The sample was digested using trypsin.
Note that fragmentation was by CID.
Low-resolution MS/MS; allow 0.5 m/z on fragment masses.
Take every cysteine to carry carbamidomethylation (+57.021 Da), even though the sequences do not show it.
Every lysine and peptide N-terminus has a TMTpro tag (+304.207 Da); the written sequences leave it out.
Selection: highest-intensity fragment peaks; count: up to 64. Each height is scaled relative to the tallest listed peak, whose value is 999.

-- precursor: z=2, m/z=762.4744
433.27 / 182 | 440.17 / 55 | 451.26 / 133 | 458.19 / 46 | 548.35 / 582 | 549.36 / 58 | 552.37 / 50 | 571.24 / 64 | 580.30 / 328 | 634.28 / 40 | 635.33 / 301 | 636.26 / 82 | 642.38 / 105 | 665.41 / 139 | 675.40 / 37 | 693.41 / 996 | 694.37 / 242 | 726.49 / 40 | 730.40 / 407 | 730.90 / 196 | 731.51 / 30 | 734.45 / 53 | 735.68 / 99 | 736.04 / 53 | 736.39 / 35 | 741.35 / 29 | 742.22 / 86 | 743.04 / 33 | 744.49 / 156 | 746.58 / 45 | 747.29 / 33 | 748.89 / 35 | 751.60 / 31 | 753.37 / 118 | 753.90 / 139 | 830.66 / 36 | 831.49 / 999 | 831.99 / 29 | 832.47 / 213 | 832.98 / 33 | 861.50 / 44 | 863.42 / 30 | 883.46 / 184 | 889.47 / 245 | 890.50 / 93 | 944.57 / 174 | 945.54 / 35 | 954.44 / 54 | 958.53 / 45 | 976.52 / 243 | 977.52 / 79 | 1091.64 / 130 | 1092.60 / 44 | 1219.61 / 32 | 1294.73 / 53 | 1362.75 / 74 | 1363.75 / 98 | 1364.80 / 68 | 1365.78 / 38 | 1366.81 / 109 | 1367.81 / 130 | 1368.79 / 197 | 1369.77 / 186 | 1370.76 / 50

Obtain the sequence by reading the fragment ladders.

In neutral form, the 2+ precursor at m/z 762.4744 has a mass of 1522.934 Da.

Take water plus a proton (19.018) as the start and read the y series from the C-terminus:
y1 451.26: +432.24 = K(+304.21)
y2 548.35: +97.09 = P
y3 635.33: +86.98 = S
y4 734.45: +99.12 = V
y5 831.49: +97.04 = P
y6 944.57: +113.08 = L/I
y7 1091.64: +147.07 = F
Going from the last y ion to the whole peptide (MH+): 432.30 = Q with the terminal +304.21

Starting from a proton (1.007), the b series reads from the N-terminus:
b1 433.27: +432.26 = Q with the terminal +304.21
b2 580.30: +147.03 = F
b3 693.41: +113.11 = L/I
b5 889.47: +196.06 = tentatively P + V, order unknown
b6 976.52: +87.05 = S
From the last b ion to the whole peptide (MH+, less water): 529.41 = tentatively K(+304.21) + P, order unknown

Spectrum assigned to QFLPVSPK (calc. 1522.937 Da). The ladders do not distinguish L from I.

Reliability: 0.99
Assignments:
* 451.26 = y1
* 548.35 = y2
* 635.33 = y3
* 734.45 = y4
* 831.49 = y5
* 944.57 = y6
* 1091.64 = y7
* 433.27 = b1
* 580.30 = b2
* 693.41 = b3
* 889.47 = b5
* 976.52 = b6
* 675.40 = b3-H2O
* 958.53 = b6-H2O
* 552.37 = a2
* 665.41 = a3
* 861.50 = a5
* 753.37 = precursor-H2O^2
* 549.36 = y2 isotope
* 636.26 = y3 isotope
* 694.37 = b3 isotope
* 890.50 = b5 isotope
* 945.54 = y6 isotope
* 977.52 = b6 isotope
* 1092.60 = y7 isotope